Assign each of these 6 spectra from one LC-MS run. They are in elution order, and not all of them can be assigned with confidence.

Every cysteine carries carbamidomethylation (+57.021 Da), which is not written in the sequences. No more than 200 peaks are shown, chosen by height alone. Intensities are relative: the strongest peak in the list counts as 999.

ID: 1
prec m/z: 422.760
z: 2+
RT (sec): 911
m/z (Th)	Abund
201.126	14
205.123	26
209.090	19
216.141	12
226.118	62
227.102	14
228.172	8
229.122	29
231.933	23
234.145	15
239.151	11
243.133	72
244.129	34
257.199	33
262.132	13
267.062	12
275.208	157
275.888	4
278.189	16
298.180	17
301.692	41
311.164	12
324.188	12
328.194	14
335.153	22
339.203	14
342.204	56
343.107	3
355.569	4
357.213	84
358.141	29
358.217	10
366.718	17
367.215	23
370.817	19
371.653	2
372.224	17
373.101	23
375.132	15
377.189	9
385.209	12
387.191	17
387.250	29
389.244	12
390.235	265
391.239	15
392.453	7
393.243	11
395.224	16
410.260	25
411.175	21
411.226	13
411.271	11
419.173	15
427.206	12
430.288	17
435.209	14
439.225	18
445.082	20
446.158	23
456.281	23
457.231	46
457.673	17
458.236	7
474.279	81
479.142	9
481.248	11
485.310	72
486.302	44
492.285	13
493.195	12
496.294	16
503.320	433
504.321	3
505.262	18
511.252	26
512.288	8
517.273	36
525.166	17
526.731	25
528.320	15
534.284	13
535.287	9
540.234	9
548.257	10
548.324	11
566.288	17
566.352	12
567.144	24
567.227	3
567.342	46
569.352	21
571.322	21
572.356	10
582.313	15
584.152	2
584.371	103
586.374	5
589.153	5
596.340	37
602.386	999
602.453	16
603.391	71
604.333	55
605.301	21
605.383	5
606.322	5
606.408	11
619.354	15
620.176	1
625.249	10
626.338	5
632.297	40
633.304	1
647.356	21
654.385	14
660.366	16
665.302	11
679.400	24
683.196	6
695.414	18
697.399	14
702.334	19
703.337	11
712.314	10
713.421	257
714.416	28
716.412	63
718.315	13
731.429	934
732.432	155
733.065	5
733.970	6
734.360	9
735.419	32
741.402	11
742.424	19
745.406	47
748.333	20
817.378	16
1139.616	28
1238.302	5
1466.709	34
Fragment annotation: 275.208 = y(2); 390.235 = y(3); 503.320 = y(4); 602.386 = y(5); 301.692 = y(5)^2; 731.429 = y(6); 243.133 = b(2); 342.204 = b(3); 257.199 = y(2)-H2O; 372.224 = y(3)-H2O; 485.310 = y(4)-H2O; 584.371 = y(5)-H2O; 713.421 = y(6)-H2O; 357.213 = y(6)-H2O^2; 324.188 = b(3)-H2O; 244.129 = internal DK; 456.281 = internal VLDK; 457.231 = internal EVLD; 391.239 = y(3) isotope; 458.236 = internal EVLD isotope; 504.321 = y(4) isotope; 603.391 = y(5) isotope; 732.432 = y(6) isotope
Peptide call: IEVLDKK (prob. 90%)

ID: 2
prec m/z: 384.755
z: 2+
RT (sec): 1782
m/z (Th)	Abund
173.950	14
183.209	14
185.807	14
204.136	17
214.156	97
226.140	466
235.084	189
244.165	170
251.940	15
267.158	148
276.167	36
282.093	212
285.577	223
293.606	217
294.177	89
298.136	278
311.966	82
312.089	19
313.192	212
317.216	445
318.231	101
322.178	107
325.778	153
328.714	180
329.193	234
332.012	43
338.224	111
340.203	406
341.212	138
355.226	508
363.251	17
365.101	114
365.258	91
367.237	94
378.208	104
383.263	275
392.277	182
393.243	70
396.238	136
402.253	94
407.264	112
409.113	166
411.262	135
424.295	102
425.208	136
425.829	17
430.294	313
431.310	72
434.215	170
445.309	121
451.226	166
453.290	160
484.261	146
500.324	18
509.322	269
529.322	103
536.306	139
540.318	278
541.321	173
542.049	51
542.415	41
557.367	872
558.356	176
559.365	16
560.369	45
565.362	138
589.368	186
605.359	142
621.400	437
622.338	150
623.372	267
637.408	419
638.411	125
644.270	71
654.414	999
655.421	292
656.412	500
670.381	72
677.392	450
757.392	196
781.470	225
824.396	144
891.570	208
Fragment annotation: 204.136 = y(2); 317.216 = y(3); 430.294 = y(4); 558.356 = y(5); 565.362 = b(5); 322.178 = b(3)-NH3; 605.359 = b(6)-NH3
Peptide call: LPQLIGK (prob. 35%)

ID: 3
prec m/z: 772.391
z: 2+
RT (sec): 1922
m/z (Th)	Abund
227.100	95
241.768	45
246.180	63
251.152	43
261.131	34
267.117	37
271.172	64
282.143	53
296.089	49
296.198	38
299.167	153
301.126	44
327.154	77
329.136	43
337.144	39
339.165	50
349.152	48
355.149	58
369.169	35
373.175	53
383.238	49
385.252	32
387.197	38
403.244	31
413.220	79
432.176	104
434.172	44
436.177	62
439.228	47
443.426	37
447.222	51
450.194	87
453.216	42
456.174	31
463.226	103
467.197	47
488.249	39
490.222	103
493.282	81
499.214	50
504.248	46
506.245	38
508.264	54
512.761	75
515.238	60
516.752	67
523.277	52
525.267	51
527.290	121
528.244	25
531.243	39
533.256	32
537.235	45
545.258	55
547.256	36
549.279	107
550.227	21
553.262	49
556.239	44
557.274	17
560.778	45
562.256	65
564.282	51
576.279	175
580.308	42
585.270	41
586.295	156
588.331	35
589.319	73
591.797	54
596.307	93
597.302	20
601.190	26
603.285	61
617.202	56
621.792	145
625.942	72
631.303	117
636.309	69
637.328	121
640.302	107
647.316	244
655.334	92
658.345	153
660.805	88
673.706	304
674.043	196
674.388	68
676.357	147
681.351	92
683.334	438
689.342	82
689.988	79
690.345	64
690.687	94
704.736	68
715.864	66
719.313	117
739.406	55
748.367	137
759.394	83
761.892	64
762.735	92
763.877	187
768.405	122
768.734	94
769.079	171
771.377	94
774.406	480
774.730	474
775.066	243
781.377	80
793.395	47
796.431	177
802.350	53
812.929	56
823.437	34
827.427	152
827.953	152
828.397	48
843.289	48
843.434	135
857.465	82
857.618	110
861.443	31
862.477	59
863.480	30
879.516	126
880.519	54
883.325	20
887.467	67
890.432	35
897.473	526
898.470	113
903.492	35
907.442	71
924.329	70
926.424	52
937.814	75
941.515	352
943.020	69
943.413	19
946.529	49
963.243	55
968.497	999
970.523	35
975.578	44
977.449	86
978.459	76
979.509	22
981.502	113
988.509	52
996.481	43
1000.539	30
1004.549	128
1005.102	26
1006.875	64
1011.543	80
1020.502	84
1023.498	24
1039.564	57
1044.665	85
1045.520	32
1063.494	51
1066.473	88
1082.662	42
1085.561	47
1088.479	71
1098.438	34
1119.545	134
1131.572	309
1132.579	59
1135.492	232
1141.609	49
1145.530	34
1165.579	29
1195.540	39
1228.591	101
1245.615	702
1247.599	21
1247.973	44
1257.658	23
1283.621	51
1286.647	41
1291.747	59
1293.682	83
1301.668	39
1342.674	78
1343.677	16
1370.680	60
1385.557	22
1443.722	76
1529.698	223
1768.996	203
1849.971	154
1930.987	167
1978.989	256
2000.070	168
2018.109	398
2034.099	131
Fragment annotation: -
Peptide call: unassigned

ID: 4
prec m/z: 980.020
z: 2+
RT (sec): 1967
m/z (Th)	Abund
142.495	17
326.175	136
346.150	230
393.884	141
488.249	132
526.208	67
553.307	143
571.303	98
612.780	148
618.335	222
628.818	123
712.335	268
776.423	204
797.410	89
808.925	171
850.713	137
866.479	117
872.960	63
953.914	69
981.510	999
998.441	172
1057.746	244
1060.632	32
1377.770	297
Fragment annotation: 618.335 = y(5); 776.423 = y(7); 872.960 = y(17)^2; 571.303 = b(5); 326.175 = b(3)-H2O; 553.307 = b(5)-H2O
Peptide call: LTENIGGASINLSAEDVKK (prob. 60%)

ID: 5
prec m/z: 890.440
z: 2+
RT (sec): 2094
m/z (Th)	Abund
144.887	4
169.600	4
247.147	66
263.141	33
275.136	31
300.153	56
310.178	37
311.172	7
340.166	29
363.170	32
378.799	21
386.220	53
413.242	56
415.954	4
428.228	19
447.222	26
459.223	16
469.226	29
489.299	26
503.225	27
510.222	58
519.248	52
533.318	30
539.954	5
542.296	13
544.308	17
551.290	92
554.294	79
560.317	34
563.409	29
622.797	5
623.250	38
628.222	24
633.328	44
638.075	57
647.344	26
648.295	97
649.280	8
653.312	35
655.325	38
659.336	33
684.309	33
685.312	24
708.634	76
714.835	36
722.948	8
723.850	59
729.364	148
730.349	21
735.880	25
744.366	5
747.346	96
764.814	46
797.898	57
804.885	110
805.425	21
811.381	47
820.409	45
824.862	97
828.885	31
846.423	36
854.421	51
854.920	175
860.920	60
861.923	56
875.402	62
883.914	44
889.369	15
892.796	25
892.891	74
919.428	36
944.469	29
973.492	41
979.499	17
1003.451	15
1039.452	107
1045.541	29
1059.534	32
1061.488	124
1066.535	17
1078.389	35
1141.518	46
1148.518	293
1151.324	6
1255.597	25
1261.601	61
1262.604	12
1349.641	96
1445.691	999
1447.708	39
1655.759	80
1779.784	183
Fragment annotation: -
Peptide call: no confident match

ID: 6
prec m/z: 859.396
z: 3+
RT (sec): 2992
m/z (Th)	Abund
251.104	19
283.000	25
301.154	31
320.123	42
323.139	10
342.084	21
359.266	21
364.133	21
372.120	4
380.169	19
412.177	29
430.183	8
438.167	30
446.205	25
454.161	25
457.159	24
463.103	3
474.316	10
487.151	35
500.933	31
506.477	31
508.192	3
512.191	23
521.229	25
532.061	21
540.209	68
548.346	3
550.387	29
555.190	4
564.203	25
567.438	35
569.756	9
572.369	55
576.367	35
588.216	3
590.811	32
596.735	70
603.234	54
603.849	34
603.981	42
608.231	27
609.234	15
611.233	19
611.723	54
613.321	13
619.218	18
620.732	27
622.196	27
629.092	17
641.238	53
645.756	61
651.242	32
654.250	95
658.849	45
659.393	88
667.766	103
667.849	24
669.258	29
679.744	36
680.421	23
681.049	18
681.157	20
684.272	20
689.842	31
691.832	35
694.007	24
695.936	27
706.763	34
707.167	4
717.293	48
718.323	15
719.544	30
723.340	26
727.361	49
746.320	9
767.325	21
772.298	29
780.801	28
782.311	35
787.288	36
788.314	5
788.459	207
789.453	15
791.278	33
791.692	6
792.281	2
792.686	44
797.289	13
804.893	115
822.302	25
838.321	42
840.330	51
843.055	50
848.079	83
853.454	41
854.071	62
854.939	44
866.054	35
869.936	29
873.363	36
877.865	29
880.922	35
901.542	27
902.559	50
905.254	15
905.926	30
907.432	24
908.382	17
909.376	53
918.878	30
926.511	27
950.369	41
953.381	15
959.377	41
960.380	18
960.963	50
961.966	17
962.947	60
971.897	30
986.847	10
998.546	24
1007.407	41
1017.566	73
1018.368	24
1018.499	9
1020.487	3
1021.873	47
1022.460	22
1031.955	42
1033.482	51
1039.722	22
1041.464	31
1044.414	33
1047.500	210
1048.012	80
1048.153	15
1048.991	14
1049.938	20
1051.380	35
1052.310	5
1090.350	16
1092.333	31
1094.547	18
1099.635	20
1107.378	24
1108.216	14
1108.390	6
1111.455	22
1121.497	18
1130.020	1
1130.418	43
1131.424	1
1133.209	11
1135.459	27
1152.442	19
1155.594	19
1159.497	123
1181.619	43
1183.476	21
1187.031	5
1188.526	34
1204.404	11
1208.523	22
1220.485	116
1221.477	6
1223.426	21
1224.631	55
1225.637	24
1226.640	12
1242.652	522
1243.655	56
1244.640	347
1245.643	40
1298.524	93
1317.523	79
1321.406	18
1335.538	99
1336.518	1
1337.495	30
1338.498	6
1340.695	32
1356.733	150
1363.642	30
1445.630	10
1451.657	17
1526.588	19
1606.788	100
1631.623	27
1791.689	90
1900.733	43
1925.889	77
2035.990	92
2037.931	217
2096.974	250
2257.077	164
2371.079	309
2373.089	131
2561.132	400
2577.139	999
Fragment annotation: -
Peptide call: none found

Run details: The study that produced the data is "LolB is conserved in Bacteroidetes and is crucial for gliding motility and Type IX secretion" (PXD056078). Sample source (organism): Flavobacterium johnsoniae. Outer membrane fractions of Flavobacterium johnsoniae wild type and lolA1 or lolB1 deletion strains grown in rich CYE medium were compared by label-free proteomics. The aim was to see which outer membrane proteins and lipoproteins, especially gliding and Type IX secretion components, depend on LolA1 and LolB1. The peptides come from proteins digested with trypsin. MS instrument: timsTOF Pro.